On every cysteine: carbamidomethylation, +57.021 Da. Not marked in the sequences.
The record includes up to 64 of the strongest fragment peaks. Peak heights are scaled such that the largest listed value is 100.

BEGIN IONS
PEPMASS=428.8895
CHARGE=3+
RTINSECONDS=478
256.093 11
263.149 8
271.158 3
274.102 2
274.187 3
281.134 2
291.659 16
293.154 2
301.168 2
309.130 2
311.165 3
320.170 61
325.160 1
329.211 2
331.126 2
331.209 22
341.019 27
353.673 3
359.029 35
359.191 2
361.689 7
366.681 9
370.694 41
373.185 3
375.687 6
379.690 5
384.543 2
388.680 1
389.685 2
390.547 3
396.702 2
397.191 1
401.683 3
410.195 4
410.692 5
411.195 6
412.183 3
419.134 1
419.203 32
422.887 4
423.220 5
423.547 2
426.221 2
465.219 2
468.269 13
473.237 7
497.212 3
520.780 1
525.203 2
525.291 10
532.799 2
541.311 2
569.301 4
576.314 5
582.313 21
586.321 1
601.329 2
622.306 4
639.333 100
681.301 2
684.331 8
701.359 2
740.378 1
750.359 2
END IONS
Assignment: SERPVDKGGPKD
Est. probability: 90%
Next best: nothing close
Modified residues: none
Formula: C53H89N17O20
Theoretical neutral mass: 1283.6470 Da
Error: -0.2 ppm
Explained intensity: 8%
Cleavages seen: 6 of 11
Protein: DNA polymerase IV (dinB, A0AAE6KRW0)
Protein's organism: Myxococcus xanthus
Precursor neutral mass: 1283.647 Da
Order not shown by the fragments: S1-R3, P4-V5, P10-K11
What each peak is:
m/z 301.17: y6^2+
m/z 359.19: y3
m/z 373.19: b3
m/z 422.89: precursor-H2O^3+
m/z 423.22: precursor-NH3^3+
m/z 426.22: b8-H2O^2+
m/z 473.24: y5
m/z 541.31: a5
m/z 569.30: b5
m/z 576.31: b11^2+
m/z 601.33: y6
m/z 684.33: b6

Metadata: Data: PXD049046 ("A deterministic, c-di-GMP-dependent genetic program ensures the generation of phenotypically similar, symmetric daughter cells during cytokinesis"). Source organism: Myxococcus xanthus. Sample details: material: cells; treatment: biotin 100 µM and cephalexin 35 µg/ml; time: 4 h; medium: 1% CTT liquid medium; extract: streptavidin enrichment of biotinylated proteins, on-bead tryptic digest. The protease used was trypsin. Acquired on Orbitrap Exploris 480 with HCD.